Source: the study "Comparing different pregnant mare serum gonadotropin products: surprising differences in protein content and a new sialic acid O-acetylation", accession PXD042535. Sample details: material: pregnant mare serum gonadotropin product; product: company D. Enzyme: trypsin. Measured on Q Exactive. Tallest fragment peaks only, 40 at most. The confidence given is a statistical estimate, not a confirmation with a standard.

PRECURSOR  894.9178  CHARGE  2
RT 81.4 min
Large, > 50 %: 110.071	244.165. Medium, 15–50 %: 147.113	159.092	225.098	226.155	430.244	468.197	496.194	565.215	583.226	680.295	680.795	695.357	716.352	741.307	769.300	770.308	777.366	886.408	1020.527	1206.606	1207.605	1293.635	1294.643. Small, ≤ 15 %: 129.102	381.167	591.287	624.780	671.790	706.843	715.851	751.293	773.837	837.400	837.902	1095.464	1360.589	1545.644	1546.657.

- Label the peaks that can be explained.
  110.07 -> H immonium, 129.10 -> y1-H2O, 147.11 -> y1, 159.09 -> W immonium, 225.10 -> int. HS, 226.16 -> y2-H2O, 244.17 -> y2, 381.17 -> int. GWH, 430.24 -> y3, 468.20 -> a4, 496.19 -> b4, 565.22 -> b5-H2O, 583.23 -> b5, 591.29 -> int. PIDHQ, 680.30 -> b11 2+, 680.80 -> b11 2+ isotope, 695.36 -> y5, 706.84 -> y11-H2O 2+, 715.85 -> y11 2+, 741.31 -> a6, 751.29 -> b6-H2O, 769.30 -> b6, 777.37 -> int. PIDHQW, 837.40 -> y13 2+, 837.90 -> y13 2+ isotope, 886.41 -> prec-NH3 2+, 1020.53 -> y8, 1206.61 -> y9, 1207.61 -> y9 isotope, 1293.64 -> y10, 1294.64 -> y10 isotope

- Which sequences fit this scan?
  DGWHSWPIDHQWPK (very strong)

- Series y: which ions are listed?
  y1, y2, y3, y5, y8, y9, y10, y11 and y13.